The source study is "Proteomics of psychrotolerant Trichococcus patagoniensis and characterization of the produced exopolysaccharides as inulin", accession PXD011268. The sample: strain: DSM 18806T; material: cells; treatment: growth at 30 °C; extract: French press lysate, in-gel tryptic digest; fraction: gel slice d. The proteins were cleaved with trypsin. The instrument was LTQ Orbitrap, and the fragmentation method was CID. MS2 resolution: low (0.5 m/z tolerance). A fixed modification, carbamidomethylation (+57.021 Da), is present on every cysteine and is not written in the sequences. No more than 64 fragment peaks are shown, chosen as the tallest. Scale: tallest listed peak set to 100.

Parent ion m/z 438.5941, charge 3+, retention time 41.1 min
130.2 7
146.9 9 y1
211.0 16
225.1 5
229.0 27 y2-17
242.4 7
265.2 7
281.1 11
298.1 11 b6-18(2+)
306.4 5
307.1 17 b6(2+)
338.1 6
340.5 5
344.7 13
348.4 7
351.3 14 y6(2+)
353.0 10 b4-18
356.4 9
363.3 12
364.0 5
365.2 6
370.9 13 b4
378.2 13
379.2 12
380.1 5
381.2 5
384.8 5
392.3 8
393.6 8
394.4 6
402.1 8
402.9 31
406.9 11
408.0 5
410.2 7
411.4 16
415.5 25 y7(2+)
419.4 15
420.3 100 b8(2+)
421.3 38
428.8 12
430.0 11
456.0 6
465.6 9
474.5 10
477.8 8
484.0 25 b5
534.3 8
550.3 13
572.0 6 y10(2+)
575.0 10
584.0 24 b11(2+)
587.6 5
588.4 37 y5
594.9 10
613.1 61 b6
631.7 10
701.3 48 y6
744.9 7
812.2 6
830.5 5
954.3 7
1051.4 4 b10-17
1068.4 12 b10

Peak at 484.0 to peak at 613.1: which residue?
Difference 129.1, in line with glutamate (E) (residue mass 129.0).

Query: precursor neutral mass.
(m/z − 1.00728) × 3 = 1312.760 Da.

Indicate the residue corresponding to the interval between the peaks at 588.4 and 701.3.
The peaks are 112.9 apart, matching leucine or isoleucine (L/I) with residue mass 113.1.

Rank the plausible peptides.
VATVLELNDLVK - 0.99

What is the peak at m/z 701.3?
The ion observed at m/z 701.3 is y6. It represents the last 6 residues (LNDLVK), charge 1+.

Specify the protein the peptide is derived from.
Large ribosomal subunit protein bL12 (rplL, A0A2T5IJF2), residues 14 to 25.

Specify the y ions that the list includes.
y1, y5, y6, y7 and y10.